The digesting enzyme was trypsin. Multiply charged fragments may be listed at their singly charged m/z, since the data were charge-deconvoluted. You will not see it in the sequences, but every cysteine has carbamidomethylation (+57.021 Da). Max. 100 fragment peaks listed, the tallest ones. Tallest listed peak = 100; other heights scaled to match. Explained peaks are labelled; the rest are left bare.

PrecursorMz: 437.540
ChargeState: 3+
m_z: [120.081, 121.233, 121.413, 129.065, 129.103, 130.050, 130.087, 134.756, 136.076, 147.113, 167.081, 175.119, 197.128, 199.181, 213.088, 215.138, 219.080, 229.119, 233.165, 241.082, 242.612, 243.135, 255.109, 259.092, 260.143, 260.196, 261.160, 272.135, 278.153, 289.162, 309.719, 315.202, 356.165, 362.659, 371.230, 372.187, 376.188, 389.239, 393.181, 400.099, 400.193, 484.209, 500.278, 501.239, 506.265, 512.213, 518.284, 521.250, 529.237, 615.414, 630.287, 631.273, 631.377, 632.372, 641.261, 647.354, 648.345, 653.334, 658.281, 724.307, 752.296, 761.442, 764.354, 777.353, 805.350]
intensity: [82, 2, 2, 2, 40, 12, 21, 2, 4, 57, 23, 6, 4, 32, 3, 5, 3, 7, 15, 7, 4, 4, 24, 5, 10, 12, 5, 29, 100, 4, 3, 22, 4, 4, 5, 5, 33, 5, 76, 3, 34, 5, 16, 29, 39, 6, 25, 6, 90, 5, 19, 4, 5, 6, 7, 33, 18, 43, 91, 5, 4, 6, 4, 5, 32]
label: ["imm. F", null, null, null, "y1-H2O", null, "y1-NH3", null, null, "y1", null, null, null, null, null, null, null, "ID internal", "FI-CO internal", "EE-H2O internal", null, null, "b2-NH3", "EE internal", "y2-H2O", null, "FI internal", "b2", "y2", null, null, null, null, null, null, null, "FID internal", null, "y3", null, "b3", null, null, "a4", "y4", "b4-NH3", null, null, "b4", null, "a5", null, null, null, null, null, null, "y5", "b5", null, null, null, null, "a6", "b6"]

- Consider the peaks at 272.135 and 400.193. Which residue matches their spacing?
  For a gap of 128.058, the match is glutamine (Q), with residue mass 128.059.

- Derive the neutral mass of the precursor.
  The neutral mass is 1309.598 Da, from (m/z − 1.00728) × 3.

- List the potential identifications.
  #1 DRQEEFIDMK (0.99)